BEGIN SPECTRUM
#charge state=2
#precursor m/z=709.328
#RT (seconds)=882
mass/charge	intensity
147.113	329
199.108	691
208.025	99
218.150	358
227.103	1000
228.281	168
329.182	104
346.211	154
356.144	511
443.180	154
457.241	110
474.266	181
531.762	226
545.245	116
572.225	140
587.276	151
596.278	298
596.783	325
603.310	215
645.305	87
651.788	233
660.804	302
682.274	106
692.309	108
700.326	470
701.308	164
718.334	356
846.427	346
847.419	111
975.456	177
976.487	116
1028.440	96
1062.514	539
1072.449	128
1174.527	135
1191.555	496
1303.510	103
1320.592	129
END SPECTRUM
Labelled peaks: y1 +K = 147.113 | y2 +A = 218.150 | y3 +Q = 346.211 | y4 +Q = 474.266 | y5 +E = 603.310 | y6 +D = 718.334 | y7 +K = 846.427 | y8 +E = 975.456 | y9 +S = 1062.514 | y9 2+ = 531.762 | y10 +E = 1191.555 | y10 2+ = 596.278 | y11 +E = 1320.592 | y11 2+ = 660.804 | b2 +PE = 227.103 | b3 +E = 356.144 | b4 +S = 443.180 | b5 +E = 572.225 | b6 +K = 700.326 | b9 +DEQ = 1072.449 | y3-NH3 = 329.182 | y4-NH3 = 457.241 | y6-NH3 = 701.308 | y10-NH3 = 1174.527 | y10-H2O 2+ = 587.276 | y11-H2O 2+ = 651.788 | a2 = 199.108 | y10 2+ 13C = 596.783
Putative peptide: PEESEKDEQQAK
ID confidence: 99%
Other contenders: none
PTMs: none
Chemical formula: C57H92N16O26
Explained intensity: 88%
Cleavages seen: 11 of 11
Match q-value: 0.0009
Measured neutral mass: 1416.641 Da

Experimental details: Derived from Bombyx mori. Sample details: material: whole animal; time: pupa, day 3 post-pupation; stage: pupa. The digest was prepared with trypsin. Mass spectrometer Orbitrap Exploris 480, fragmentation HCD.